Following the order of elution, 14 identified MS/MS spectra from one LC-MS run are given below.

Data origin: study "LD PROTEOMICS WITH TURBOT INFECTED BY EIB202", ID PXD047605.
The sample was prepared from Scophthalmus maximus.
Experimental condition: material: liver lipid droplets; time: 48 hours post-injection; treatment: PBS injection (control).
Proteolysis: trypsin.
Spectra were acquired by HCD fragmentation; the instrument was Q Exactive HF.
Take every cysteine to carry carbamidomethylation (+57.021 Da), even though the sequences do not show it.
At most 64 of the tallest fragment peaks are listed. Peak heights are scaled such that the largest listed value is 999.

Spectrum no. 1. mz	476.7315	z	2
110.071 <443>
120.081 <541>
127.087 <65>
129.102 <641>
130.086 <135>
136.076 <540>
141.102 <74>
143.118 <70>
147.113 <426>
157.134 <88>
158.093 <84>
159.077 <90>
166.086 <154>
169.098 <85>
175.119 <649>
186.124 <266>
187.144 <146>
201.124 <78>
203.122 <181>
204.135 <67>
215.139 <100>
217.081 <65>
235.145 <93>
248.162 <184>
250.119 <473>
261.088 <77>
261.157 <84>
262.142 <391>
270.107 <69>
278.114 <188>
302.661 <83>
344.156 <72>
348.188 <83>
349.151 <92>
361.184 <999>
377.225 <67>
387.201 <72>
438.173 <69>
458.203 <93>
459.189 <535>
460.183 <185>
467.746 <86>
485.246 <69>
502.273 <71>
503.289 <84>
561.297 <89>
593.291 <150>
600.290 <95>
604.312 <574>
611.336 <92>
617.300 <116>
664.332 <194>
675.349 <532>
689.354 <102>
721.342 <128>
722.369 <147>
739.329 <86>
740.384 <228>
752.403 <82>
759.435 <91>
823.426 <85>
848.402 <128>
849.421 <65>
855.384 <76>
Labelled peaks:
147.113 → y_1
248.162 → y_2
604.312 → y_5
302.661 → y_5++
675.349 → y_6
278.114 → b_2
349.151 → b_3
129.102 → y_1-H2O
130.086 → y_1-NH3
261.088 → b_2-NH3
250.119 → a_2
136.076 → imm Y
Leading candidate: NYAPCVTK [0.98]
PTMs: only the fixed ones
Chemical formula: C41H65N11O13S
Mass error: +0.0 ppm
Measured neutral mass: 951.448 Da
Stretches of unproven order: N1-Y2, P4-V6

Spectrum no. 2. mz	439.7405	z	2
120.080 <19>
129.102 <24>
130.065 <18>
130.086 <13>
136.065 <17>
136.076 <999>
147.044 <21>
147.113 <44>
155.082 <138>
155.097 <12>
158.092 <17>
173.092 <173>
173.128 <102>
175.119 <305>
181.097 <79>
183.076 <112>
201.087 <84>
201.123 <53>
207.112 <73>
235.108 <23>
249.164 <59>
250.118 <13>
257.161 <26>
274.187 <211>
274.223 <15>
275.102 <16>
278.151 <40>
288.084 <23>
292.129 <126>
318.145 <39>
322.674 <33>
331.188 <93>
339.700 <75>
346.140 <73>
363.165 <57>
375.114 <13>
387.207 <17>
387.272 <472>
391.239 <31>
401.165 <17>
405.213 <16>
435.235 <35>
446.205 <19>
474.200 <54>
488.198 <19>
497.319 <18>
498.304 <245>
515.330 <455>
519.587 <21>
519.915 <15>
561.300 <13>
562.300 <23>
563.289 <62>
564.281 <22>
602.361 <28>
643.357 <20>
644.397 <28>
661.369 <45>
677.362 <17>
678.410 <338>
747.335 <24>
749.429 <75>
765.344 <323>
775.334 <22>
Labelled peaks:
175.119 → y_1
274.187 → y_2
387.272 → y_3
515.330 → y_4
339.700 → y_5++
749.429 → y_6
201.087 → b_2
158.092 → y_1-NH3
257.161 → y_2-NH3
497.319 → y_4-H2O
498.304 → y_4-NH3
661.369 → y_5-NH3
331.188 → y_5-NH3++
183.076 → b_2-H2O
346.140 → b_3-H2O
474.200 → b_4-H2O
173.092 → a_2
207.112 → internal AY-CO
235.108 → internal AY
292.129 → internal YQ
363.165 → internal AYQ
405.213 → internal YQL
136.076 → imm Y
Leading candidate: EAYQLVR [0.99]
PTMs: none
Chemical formula: C39H63N11O12
Mass error: +0.8 ppm
Measured neutral mass: 877.466 Da
Stretches of unproven order: none

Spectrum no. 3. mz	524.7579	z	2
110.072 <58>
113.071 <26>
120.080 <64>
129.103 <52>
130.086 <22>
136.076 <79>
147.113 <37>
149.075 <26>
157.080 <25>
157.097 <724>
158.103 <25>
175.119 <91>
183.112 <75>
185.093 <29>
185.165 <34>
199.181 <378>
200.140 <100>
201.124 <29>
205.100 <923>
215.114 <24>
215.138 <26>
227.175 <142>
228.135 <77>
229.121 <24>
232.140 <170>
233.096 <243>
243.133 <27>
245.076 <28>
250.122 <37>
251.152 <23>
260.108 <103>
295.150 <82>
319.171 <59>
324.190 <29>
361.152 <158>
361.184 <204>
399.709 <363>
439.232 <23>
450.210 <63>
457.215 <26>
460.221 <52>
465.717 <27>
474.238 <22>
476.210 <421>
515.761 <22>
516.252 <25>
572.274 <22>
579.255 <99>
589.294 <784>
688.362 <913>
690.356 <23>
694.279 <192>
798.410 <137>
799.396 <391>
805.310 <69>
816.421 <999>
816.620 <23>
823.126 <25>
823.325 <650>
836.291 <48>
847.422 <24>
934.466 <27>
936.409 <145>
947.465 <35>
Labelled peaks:
175.119 → y_1
232.140 → y_2
361.184 → y_3
476.210 → y_4
589.294 → y_5
295.150 → y_5++
688.362 → y_6
816.421 → y_7
947.465 → y_8
474.238 → y_8++
233.096 → b_2
361.152 → b_3
460.221 → b_4
215.114 → y_2-NH3
798.410 → y_7-H2O
799.396 → y_7-NH3
399.709 → y_7-H2O++
465.717 → y_8-NH3++
205.100 → a_2
200.140 → internal QV-CO
201.124 → internal LD-CO
228.135 → internal QV
229.121 → internal LD
245.076 → internal DE
260.108 → internal MQ
Leading candidate: TMQVLDEGR [0.99]
PTMs: none
Chemical formula: C42H73N13O16S
Mass error: -0.6 ppm
Measured neutral mass: 1047.501 Da
Stretches of unproven order: none

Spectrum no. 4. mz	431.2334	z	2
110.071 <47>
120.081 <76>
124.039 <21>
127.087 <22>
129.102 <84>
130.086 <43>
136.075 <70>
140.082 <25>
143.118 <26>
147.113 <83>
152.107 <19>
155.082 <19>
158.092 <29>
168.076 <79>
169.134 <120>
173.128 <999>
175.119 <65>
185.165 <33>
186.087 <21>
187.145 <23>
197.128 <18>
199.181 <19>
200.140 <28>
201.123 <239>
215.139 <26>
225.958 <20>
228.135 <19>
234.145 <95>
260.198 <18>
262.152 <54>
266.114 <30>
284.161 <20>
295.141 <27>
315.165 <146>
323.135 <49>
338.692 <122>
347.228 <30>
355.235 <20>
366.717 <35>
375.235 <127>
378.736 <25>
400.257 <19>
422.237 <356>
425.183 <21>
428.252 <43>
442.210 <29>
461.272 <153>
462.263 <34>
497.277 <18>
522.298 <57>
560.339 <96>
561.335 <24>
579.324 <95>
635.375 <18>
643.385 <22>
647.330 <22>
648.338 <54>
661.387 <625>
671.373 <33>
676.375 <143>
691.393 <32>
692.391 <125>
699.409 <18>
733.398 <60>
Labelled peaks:
175.119 → y_1
262.152 → y_2
375.235 → y_3
522.298 → y_4
579.324 → y_5
676.375 → y_6
338.692 → y_6++
733.398 → y_7
186.087 → b_2
168.076 → b_2-H2O
266.114 → b_3-NH3
323.135 → b_4-NH3
158.092 → a_2
120.081 → imm F
Leading candidate: QGPGFLSR [0.99]
PTMs: none
Chemical formula: C38H60N12O11
Mass error: +2.1 ppm
Measured neutral mass: 860.452 Da
Stretches of unproven order: none

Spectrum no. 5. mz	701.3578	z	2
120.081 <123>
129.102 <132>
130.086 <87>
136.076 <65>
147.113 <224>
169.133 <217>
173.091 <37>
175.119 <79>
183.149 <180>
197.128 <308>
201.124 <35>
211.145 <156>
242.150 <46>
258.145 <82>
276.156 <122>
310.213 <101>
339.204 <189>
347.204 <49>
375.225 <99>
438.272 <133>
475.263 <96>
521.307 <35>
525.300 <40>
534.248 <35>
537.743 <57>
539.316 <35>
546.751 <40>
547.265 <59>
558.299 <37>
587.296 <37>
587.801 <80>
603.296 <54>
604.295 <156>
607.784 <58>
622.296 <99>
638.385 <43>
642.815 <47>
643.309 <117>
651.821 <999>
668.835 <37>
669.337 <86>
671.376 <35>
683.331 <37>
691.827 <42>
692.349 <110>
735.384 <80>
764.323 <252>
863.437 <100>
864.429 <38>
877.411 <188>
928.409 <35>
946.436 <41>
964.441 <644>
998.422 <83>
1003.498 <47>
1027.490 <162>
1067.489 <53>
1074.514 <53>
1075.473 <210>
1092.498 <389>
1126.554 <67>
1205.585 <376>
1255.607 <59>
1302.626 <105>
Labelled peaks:
147.113 → y_1
276.156 → y_2
375.225 → y_3
604.295 → y_6
764.323 → y_7
877.411 → y_8
964.441 → y_9
1092.498 → y_10
546.751 → y_10++
1205.585 → y_11
603.296 → y_11++
1302.626 → y_12
651.821 → y_12++
197.128 → b_2
310.213 → b_3
438.272 → b_4
525.300 → b_5
638.385 → b_6
1027.490 → b_10
1126.554 → b_11
1255.607 → b_12
129.102 → y_1-H2O
130.086 → y_1-NH3
258.145 → y_2-H2O
946.436 → y_9-H2O
1075.473 → y_10-NH3
537.743 → y_10-H2O++
642.815 → y_12-H2O++
643.309 → y_12-NH3++
169.133 → a_2
692.349 → parent-H2O++
183.149 → internal PL-CO
201.124 → internal SL
211.145 → internal PL
242.150 → internal LQ
339.204 → internal PLQ
539.316 → internal PLQSL
Leading candidate: VPLQSLCGGDVEK [0.99]
PTMs: only the fixed ones
Chemical formula: C59H100N16O21S
Mass error: +2.9 ppm
Measured neutral mass: 1400.701 Da
Stretches of unproven order: G8-D10

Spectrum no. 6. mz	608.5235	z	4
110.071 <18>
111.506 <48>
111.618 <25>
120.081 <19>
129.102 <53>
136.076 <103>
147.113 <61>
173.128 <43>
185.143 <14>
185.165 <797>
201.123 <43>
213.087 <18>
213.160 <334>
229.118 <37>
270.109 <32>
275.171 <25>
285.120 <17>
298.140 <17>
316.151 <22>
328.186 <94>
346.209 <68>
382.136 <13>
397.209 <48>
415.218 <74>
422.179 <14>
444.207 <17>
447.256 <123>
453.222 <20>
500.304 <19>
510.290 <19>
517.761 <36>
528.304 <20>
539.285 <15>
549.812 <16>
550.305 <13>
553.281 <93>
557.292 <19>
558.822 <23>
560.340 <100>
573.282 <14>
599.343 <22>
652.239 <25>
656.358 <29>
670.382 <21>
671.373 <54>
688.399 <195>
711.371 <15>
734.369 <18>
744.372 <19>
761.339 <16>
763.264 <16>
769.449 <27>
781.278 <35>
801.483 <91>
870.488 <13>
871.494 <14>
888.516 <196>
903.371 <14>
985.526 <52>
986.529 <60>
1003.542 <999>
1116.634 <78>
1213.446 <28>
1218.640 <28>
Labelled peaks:
285.120 → y_2
422.179 → y_3
652.239 → y_5
781.278 → y_6
1213.446 → y_10
201.123 → b_2
517.761 → b_9++
553.281 → b_10++
1218.640 → b_11
744.372 → b_14++
763.264 → y_6-H2O
382.136 → y_6-H2O++
173.128 → a_2
110.071 → imm H
120.081 → imm F
136.076 → imm Y
Leading candidate: SLFHNAHLNALPDGYEDDHHE [0.90]
PTMs: none
Chemical formula: C106H147N31O36
Mass error: +1.0 ppm
Measured neutral mass: 2430.065 Da
Stretches of unproven order: S1-L2, F3-N9, P12-G14, H20-E21

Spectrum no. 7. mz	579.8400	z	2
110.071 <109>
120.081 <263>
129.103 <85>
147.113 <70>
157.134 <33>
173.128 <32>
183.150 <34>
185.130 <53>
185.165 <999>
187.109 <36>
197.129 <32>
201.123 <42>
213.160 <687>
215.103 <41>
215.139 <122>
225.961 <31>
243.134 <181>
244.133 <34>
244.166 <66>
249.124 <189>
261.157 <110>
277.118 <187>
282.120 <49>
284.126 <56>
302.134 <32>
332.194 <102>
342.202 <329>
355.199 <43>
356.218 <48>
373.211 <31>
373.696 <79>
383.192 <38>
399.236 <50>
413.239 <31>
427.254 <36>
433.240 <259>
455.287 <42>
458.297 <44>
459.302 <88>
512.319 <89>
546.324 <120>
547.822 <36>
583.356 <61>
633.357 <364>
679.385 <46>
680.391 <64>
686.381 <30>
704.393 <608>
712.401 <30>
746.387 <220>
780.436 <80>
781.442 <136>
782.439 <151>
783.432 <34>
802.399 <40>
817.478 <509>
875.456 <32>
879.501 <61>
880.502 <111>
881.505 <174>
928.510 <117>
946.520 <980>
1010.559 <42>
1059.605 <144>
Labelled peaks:
147.113 → y_1
261.157 → y_2
332.194 → y_3
433.240 → y_4
546.324 → y_5
633.357 → y_6
704.393 → y_7
817.478 → y_8
946.520 → y_9
1059.605 → y_10
213.160 → b_2
342.202 → b_3
455.287 → b_4
129.103 → y_1-H2O
244.133 → y_2-NH3
686.381 → y_7-H2O
928.510 → y_9-H2O
185.165 → a_2
157.134 → internal LA-CO
173.128 → internal SI-CO
185.130 → internal LA
197.129 → internal IT-H2O
201.123 → internal SI
215.139 → internal IT
243.134 → internal LE
356.218 → internal LEL
373.211 → internal ASIT
427.254 → internal LELA
Leading candidate: VLELASITANK [0.99]
PTMs: none
Chemical formula: C51H91N13O17
Mass error: -0.1 ppm
Measured neutral mass: 1157.665 Da
Stretches of unproven order: none

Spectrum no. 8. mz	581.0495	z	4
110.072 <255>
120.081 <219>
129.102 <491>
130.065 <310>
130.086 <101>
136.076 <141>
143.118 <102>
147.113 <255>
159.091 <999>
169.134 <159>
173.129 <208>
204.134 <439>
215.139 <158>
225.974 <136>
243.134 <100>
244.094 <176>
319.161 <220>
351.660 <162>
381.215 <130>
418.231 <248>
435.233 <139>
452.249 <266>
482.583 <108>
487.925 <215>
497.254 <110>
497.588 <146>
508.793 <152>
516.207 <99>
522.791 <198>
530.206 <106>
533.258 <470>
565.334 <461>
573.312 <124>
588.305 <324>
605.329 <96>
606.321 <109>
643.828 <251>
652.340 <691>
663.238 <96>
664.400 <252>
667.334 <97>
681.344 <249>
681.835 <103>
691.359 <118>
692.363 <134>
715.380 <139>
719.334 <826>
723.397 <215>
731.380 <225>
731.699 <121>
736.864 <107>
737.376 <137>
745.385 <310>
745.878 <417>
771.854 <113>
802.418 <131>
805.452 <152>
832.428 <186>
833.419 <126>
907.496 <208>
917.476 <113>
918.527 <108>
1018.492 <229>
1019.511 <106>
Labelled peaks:
147.113 → y_1
204.134 → y_2
319.161 → y_3
418.231 → y_4
533.258 → y_5
719.334 → y_6
832.428 → y_7
1018.492 → y_8
731.699 → y_18+++
522.791 → b_9++
588.305 → b_10++
652.340 → b_11++
435.233 → b_11+++
745.385 → b_12++
497.254 → b_12+++
129.102 → y_1-H2O
130.086 → y_1-NH3
351.660 → y_6-NH3++
643.828 → b_11-NH3++
736.864 → b_12-NH3++
516.207 → internal WDVD
110.072 → imm H
120.081 → imm F
159.091 → imm W
497.588 → b_12+++ isotope
Leading candidate: KPVFLHQGHMQWLWDVDGK [0.99]
PTMs: none
Chemical formula: C109H157N29O26S
Mass error: +4.9 ppm
Measured neutral mass: 2320.169 Da
Stretches of unproven order: P2-H9

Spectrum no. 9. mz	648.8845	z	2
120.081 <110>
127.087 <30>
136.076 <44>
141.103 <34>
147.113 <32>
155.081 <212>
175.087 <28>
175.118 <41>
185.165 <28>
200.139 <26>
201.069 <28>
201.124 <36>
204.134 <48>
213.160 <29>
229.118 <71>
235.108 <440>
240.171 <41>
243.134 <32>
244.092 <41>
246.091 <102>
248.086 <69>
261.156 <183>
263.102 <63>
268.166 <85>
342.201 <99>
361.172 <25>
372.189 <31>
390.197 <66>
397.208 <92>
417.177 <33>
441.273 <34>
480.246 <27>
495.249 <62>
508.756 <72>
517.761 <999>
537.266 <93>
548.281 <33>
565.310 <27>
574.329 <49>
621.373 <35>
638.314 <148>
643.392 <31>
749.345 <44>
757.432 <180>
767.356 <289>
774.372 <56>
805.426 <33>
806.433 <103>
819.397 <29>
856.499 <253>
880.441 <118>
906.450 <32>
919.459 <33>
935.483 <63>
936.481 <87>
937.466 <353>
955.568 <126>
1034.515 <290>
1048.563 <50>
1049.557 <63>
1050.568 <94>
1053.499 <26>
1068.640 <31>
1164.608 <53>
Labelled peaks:
175.118 → y_1
643.392 → y_6
757.432 → y_7
856.499 → y_8
955.568 → y_9
1068.640 → y_10
229.118 → b_2
342.201 → b_3
441.273 → b_4
201.124 → a_2
Leading candidate: IDIVVNNAGILR [0.90]
PTMs: none
Chemical formula: C57H101N17O17
Mass error: -1.3 ppm
Measured neutral mass: 1295.754 Da
Stretches of unproven order: I1-D2, N7-L11

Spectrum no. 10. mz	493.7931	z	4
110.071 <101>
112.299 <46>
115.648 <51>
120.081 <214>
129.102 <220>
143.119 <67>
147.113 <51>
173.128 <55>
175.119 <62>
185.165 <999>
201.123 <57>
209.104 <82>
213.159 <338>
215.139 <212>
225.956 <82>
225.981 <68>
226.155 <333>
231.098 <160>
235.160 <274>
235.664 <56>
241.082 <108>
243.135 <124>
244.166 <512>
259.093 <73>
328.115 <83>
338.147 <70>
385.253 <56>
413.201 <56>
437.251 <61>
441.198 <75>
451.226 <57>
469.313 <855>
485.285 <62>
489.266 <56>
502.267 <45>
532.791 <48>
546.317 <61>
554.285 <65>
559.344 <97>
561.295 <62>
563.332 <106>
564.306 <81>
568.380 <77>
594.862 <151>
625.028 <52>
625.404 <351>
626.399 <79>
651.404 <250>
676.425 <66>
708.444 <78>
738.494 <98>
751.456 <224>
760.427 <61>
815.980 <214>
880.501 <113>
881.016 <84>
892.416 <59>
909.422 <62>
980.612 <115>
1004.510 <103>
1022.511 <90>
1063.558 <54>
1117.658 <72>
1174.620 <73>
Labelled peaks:
147.113 → y_1
244.166 → y_2
469.313 → y_4
235.160 → y_4++
568.380 → y_5
625.404 → y_6
738.494 → y_7
980.612 → y_9
559.344 → y_10++
594.862 → y_11++
651.404 → y_12++
751.456 → y_14++
815.980 → y_15++
880.501 → y_16++
625.028 → y_17+++
213.159 → b_2
561.295 → b_10++
129.102 → y_1-H2O
226.155 → y_2-H2O
185.165 → a_2
173.128 → internal SL-CO
201.123 → internal SL
209.104 → internal AH
215.139 → internal LE-CO
231.098 → internal EE-CO
241.082 → internal EE-H2O
243.135 → internal LE
259.093 → internal EE
338.147 → internal AHE
110.071 → imm H
235.664 → y_4++ isotope
Leading candidate: VLEESLLAHELLGVPKPK [0.99]
PTMs: none
Chemical formula: C91H154N22O26
Mass error: +1.4 ppm
Measured neutral mass: 1971.143 Da
Stretches of unproven order: S5-L6, P15-K16

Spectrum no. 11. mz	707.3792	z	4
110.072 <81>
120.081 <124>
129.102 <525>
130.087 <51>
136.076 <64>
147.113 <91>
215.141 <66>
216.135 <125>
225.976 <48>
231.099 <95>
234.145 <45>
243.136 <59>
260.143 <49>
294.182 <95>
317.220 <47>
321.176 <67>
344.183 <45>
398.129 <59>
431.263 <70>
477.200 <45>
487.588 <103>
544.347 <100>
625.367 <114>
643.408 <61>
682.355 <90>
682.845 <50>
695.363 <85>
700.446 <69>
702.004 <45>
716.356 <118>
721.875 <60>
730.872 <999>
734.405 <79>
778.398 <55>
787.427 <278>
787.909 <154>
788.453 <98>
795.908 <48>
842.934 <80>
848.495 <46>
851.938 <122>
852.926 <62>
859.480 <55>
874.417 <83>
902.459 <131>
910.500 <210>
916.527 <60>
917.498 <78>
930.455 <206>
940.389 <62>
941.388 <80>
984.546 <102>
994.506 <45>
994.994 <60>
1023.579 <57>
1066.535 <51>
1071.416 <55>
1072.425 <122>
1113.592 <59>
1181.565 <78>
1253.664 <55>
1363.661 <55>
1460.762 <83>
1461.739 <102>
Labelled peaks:
147.113 → y_1
234.145 → y_2
321.176 → y_3
734.405 → y_7
984.546 → y_9
1113.592 → y_10
682.355 → y_12++
730.872 → y_13++
487.588 → y_13+++
851.938 → y_15++
902.459 → y_16++
216.135 → b_2
625.367 → b_7
910.500 → b_10
1023.579 → b_11
1253.664 → b_13
129.102 → y_1-H2O
130.087 → y_1-NH3
721.875 → y_13-H2O++
842.934 → y_15-H2O++
215.141 → internal LT
231.099 → internal TE
243.136 → internal EL
344.183 → internal LTE
477.200 → internal PSYE
110.072 → imm H
136.076 → imm Y
Leading candidate: SKPAVAALGDLTELPSYEHIQTALSSK [0.99]
PTMs: none
Chemical formula: C125H204N32O42
Mass error: +2.3 ppm
Measured neutral mass: 2825.488 Da
Stretches of unproven order: S1-K2, P3-A7, L8-D10, S16-Y17, H19-I20, Q21-L24

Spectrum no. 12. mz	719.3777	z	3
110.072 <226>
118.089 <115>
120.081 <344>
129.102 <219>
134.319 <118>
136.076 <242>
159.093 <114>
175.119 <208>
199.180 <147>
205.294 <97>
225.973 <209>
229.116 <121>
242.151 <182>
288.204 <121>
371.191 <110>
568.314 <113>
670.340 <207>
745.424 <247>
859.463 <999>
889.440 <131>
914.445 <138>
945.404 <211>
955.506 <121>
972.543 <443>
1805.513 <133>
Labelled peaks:
175.119 → y_1
288.204 → y_2
745.424 → y_6
859.463 → y_7
972.543 → y_8
242.151 → b_2
371.191 → b_3
670.340 → b_6
955.506 → y_8-NH3
Leading candidate: LQELADASENLLNENTLLR [0.90]
PTMs: none
Chemical formula: C91H154N26O34
Mass error: -0.4 ppm
Measured neutral mass: 2155.111 Da
Stretches of unproven order: L1-Q2, L4-D6, A7-L11, E14-L17

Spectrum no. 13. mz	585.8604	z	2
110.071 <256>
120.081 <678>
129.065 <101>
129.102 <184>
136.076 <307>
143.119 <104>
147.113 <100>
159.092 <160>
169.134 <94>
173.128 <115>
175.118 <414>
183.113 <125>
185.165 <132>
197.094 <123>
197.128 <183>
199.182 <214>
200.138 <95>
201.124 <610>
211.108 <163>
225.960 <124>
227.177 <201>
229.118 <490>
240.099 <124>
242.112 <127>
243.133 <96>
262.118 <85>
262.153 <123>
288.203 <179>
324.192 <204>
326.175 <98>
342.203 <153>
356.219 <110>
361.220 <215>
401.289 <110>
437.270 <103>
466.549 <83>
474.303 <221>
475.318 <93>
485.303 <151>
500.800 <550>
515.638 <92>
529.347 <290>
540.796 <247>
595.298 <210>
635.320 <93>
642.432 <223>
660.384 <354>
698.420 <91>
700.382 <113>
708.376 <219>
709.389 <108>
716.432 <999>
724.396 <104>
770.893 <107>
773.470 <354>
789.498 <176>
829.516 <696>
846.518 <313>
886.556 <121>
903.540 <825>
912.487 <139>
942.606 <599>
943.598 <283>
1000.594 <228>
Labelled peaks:
175.118 → y_1
262.153 → y_2
361.220 → y_3
474.303 → y_4
716.432 → y_6
829.516 → y_7
942.606 → y_8
229.118 → b_2
342.203 → b_3
698.420 → y_6-H2O
211.108 → b_2-H2O
324.192 → b_3-H2O
437.270 → b_4-H2O
201.124 → a_2
356.219 → internal LLE
Leading candidate: EVLLELLVSR [0.99]
PTMs: none
Chemical formula: C53H95N13O16
Mass error: +3.6 ppm
Measured neutral mass: 1169.706 Da
Stretches of unproven order: E1-V2, E5-L6

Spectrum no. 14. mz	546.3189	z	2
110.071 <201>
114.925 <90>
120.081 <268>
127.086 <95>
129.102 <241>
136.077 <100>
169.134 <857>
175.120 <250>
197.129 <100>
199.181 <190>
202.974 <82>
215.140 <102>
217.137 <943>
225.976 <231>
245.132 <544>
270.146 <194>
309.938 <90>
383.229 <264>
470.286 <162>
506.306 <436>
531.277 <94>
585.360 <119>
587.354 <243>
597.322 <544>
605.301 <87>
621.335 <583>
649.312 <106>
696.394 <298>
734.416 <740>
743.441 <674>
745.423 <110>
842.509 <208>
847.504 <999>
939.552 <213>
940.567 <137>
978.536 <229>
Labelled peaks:
175.120 → y_1
506.306 → y_4
621.335 → y_5
734.416 → y_6
847.504 → y_7
978.536 → y_8
245.132 → b_2
217.137 → a_2
120.081 → imm F
Leading candidate: LMLLDALFR [0.99]
PTMs: none
Chemical formula: C51H86N12O12S
Mass error: +2.2 ppm
Measured neutral mass: 1090.623 Da
Stretches of unproven order: A6-F8